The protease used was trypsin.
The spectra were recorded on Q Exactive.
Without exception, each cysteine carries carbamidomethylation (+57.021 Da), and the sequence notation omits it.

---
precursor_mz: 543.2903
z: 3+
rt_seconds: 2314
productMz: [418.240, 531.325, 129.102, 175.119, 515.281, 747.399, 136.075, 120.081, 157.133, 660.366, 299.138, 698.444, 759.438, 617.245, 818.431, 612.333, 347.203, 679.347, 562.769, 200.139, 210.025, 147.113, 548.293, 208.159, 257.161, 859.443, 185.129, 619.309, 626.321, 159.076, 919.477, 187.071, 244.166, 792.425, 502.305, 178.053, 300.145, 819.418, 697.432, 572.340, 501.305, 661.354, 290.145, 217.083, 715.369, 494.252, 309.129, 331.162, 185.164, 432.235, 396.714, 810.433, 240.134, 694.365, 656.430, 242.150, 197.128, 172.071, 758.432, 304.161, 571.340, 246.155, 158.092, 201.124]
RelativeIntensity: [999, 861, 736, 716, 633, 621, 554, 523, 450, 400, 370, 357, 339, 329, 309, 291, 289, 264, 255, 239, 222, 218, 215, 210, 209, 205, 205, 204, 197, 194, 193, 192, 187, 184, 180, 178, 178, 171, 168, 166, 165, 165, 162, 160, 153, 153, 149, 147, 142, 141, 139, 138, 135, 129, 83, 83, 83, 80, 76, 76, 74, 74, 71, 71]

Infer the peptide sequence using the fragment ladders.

The 3+ precursor at m/z 543.2903 corresponds to a neutral mass of 1626.849 Da.

In the y series, reading runs from the C-terminus and begins at water plus a proton (19.018):
y1 175.119: +156.101 = R
y2 246.155: +71.036 = A
y3 347.203: +101.048 = T
y4 418.240: +71.037 = A
y5 531.325: +113.085 = L/I
y6 660.366: +129.041 = E
y7 747.399: +87.033 = S
y8 818.431: +71.032 = A
y9 919.477: +101.046 = T
Intact peptide (MH+) less the final y ion: 708.38 = residues not identified by this step

From the N-terminus, the b series, with one proton (1.007) as its origin:
b2 185.129: +184.122 = a gap that may be A + L/I (this step gives no order)
b ion 515.281: +330.152 = residues not identified by this step
b ion 612.333: +97.052 = P
b ion 810.433: +198.100 = a gap that may be P + T (this step gives no order)

The complement of y 919.477 lies 97.05 from b 612.333: P

What the steps support is [gap 184.122][gap 330.152]PPTASELATAR; they leave the rest open. Leu and Ile weigh the same, so both are written L.

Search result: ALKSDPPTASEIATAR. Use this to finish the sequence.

184.122 = AL (calculated 184.121)
330.152 = KSD (calculated 330.154)
Whole peptide: calculated 1626.858 Da, measured 1626.849.

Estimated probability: 0.90
Identified fragments:
157.133 → a2
158.092 → y1-NH3
159.076 → int(AS)
175.119 → y1
185.129 → b2
217.083 → int(SE)
246.155 → y2
257.161 → y5-H2O++
331.162 → int(KSD)
347.203 → y3
396.714 → b8-H2O++
418.240 → y4
432.235 → b9-H2O++
515.281 → b5
531.325 → y5
548.293 → y11-H2O++
612.333 → b6
660.366 → y6
747.399 → y7
792.425 → b8-H2O
810.433 → b8
818.431 → y8
919.477 → y9